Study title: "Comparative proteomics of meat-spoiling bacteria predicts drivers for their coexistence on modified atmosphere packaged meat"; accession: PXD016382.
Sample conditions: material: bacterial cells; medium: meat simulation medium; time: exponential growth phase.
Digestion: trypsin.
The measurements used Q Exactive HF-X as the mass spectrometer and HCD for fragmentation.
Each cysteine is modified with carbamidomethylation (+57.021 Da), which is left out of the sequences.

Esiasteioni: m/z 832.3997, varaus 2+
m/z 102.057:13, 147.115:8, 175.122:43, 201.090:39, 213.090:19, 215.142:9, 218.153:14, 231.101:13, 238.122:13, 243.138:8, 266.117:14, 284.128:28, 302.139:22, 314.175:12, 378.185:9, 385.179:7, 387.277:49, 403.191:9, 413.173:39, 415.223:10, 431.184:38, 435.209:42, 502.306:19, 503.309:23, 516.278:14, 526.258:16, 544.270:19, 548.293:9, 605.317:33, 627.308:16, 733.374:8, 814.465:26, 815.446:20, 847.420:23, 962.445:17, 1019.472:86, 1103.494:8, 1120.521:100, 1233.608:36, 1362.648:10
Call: ETAELTGDNQGLGCAK
Confidence: firm, 99%
Mods: only the fixed ones | Chemical formula: C66H110N20O28S | Theoretical neutral mass: 1662.7519 Da | Intensity explained: 77% | Bonds covered: 14 of 15 | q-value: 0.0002 | Taxon: Brochothrix thermosphacta | Observed mass: 1662.785 Da | Order not shown by the fragments: E1-T2
Assignments: 102.06 a1, 147.12 y1, 201.09 AE internal, 213.09 b2-H2O, 215.14 LT internal, 218.15 y2, 231.10 b2, 243.14 EL internal, 284.13 b3-H2O, 302.14 b3, 314.18 AEL internal, 378.19 y3, 403.19 a4, 413.17 b4-H2O, 415.22 TAEL internal, 431.18 b4, 435.21 y4, 516.28 a5, 526.26 b5-H2O, 544.27 b5, 548.29 y5, 605.32 y6, 627.31 b6-H2O, 733.37 y7, 847.42 y8, 962.45 y9, 1019.47 y10, 1103.49 y11-NH3, 1120.52 y11, 1233.61 y12, 1362.65 y13